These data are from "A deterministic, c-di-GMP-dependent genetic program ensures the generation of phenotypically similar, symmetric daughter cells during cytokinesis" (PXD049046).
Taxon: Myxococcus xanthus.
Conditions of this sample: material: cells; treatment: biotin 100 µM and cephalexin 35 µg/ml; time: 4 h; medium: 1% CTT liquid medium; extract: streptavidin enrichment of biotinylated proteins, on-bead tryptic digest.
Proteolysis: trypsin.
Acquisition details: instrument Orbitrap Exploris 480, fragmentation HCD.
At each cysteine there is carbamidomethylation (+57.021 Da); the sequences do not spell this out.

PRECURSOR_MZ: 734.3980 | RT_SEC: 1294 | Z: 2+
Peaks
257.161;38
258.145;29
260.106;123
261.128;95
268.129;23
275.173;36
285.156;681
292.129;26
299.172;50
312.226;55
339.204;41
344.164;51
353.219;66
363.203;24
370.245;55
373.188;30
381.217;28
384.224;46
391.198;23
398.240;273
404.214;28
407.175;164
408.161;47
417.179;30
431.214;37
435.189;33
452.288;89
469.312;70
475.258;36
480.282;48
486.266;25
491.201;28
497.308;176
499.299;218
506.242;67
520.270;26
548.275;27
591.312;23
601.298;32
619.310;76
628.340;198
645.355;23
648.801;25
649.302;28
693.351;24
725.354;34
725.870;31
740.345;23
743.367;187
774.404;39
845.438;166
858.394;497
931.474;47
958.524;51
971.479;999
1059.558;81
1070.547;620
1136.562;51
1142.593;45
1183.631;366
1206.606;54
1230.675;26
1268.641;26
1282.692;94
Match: GQVLVIDDEPAVGR - 0.90
Mods: none | Formula: C63H106N18O22 | Matched intensity: 68% | Cleavages seen: 8 of 13 | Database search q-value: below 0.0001 | Observed mass: 1466.781 Da
Ion assignments:
499.30	y5+
628.34	y6+
743.37	y7+
858.39	y8+
971.48	y9+
1070.55	y10+
1183.63	y11+
1282.69	y12+
285.16	b3+
398.24	b4+
497.31	b5+
725.35	y7-H2O+
268.13	b3-NH3+
381.22	b4-NH3+
480.28	b5-NH3+
257.16	a3+
370.25	a4+
469.31	a5+
312.23	internal VLV